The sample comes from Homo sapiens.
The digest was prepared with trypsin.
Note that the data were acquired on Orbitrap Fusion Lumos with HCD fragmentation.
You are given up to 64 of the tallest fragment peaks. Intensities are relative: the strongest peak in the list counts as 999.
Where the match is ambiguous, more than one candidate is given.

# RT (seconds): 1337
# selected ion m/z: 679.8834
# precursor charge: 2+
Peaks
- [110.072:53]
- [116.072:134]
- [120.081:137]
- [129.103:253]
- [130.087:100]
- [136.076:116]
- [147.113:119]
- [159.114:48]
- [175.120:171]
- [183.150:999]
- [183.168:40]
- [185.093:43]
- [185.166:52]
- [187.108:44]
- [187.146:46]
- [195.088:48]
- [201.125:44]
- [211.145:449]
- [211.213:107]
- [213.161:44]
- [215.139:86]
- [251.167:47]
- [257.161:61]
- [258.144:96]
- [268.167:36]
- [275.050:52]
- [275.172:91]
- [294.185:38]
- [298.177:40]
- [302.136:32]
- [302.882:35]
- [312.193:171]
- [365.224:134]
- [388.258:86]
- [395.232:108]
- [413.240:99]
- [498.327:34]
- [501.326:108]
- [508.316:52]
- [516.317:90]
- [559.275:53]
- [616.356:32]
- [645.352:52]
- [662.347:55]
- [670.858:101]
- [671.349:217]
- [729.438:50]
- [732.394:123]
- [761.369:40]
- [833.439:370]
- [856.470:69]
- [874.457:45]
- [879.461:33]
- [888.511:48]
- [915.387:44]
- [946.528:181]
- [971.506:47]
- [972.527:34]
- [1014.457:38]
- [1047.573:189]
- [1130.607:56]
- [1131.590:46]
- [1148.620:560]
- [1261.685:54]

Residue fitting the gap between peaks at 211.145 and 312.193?
For a gap of 101.048, the match is threonine (T), with residue mass 101.048.

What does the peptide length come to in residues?
The peptide has 12 residues.

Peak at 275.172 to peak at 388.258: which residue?
The gap comes to 113.086. The residue that fits is leucine or isoleucine (L/I), residue mass 113.084.

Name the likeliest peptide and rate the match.
1. PITTLTSEQIQK, probability 99%

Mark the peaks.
[(147.113, "y1"), (275.172, "y2"), (388.258, "y3"), (516.317, "y4"), (645.352, "y5"), (732.394, "y6"), (833.439, "y7"), (946.528, "y8"), (1047.573, "y9"), (1148.620, "y10"), (211.145, "b2"), (312.193, "b3"), (413.240, "b4"), (971.506, "b9"), (129.103, "y1-H2O"), (130.087, "y1-NH3"), (257.161, "y2-H2O"), (258.144, "y2-NH3"), (1130.607, "y10-H2O"), (1131.590, "y10-NH3"), (294.185, "b3-H2O"), (395.232, "b4-H2O"), (508.316, "b5-H2O"), (183.150, "a2"), (187.146, "int(IT-CO)"), (215.139, "int(IT)")]

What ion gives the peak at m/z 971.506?
m/z 971.506 is due to b9, that is, the first 9 residues (PITTLTSEQ), charge 1+.

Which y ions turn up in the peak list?
y1, y2, y3, y4, y5, y6, y7, y8, y9 and y10.

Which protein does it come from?
Collagen alpha-3(VI) chain (COL6A3, P12111), residues 1407 to 1418.